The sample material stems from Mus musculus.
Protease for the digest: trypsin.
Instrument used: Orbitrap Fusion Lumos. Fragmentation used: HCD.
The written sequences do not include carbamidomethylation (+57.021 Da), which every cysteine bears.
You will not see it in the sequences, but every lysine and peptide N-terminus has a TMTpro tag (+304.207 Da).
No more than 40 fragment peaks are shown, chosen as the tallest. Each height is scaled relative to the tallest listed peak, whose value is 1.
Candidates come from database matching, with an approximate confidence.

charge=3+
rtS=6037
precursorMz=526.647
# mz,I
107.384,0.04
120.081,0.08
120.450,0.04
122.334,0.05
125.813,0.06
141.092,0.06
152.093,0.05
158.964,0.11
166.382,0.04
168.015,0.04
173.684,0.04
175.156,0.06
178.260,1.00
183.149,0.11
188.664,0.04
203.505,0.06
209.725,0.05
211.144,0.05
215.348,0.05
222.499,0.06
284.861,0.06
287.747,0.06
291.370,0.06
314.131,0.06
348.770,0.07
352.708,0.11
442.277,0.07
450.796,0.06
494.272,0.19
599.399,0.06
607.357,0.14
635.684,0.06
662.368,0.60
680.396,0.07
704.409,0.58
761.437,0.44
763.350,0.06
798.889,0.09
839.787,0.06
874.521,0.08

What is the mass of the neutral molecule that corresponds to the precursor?
The expression (m/z − 1.00728) × 3 evaluates to 1576.919 Da.

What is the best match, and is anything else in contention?
LEDVLPLAFTR
Estimated confidence: confident

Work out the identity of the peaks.
Imm-F 120.081, internal LP-CO 183.149, internal LP 211.144, y6++ 352.708, y4 494.272, y5 607.357, b3 662.368, y6 704.409, b4 761.437, b5 874.521

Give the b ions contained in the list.
b3, b4 and b5.

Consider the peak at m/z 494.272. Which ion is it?
The annotation at m/z 494.272 is y4, which stands for the last 4 residues (AFTR), charge 1+.

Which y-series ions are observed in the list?
y4, y5 and y6.